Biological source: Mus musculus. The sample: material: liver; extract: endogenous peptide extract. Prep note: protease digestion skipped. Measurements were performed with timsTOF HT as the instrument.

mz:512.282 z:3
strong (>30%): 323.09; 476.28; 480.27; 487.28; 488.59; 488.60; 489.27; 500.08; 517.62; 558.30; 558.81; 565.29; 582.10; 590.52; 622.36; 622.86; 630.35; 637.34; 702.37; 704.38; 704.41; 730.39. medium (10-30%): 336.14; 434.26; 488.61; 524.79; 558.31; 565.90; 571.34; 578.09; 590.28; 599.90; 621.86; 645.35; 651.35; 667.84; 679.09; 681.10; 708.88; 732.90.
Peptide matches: {"AGYKGRVTGWGNLR": 0.90}
Theoretical neutral mass: 1533.8164 Da | Intensity explained: 20% | Backbone bonds with an ion: 5 of 13 | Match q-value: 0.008 | Protein match: Prothrombin (F2, P19221) | Residues: 492-505
Explained peaks:
- y13^3, 488.60
- y11^2, 622.36
- b11-H2O^2, 558.30
- y6, 702.37
- y10^2, 558.31
- y5, 645.35